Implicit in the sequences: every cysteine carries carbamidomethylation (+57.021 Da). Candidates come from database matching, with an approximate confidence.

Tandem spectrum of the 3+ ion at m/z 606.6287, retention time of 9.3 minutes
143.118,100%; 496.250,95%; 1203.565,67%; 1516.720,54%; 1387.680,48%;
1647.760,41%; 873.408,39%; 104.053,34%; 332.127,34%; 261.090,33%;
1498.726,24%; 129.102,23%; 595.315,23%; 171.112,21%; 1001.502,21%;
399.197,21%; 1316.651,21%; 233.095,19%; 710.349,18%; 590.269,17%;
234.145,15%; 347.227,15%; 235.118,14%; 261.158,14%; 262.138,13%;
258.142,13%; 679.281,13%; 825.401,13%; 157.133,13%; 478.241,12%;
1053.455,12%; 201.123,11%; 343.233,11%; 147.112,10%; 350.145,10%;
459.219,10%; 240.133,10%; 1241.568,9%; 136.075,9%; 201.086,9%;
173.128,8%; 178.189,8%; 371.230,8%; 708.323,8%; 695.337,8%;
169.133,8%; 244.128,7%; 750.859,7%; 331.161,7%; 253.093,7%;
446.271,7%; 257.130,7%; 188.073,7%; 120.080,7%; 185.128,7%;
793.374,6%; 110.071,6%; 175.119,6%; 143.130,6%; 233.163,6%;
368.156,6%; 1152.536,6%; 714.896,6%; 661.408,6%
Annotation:
147.112 → y1
262.138 → y2
399.197 → y3
496.250 → y4
595.315 → y5
710.349 → y6
873.408 → y7
1001.502 → y8
1203.565 → y10
1316.651 → y11
1387.680 → y12
1516.720 → y13
1647.760 → y14
171.112 → b2
129.102 → y1-H2O
244.128 → y2-H2O
478.241 → y4-H2O
143.118 → a2
157.133 → int AI-CO
173.128 → int IS-CO
185.128 → int AI
201.086 → int EA
201.123 → int IS
233.095 → int ME-CO
235.118 → int PH
253.093 → int HD
261.090 → int ME
331.161 → int SDK
332.127 → int MEA
350.145 → int PHD
104.053 → imm M
110.071 → imm H
136.075 → imm Y
Peptide call: GLMEAISDKYDVPHDK (prob. 99%)
Mods: none | Molecular formula: C79H124N20O27S | Calculated mass: 1816.8665 Da | Precursor error: -1.3 ppm | Matched intensity: 74% | Bonds covered: 13 of 15 | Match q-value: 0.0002 | Measured neutral mass: 1816.864 Da

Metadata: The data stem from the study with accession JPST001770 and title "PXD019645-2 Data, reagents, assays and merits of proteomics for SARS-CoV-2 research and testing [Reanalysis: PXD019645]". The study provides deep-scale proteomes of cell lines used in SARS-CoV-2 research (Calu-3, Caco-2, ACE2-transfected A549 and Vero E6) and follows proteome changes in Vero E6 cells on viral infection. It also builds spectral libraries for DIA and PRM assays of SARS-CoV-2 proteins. Digest: trypsin. The peptides were measured on Orbitrap Fusion Lumos.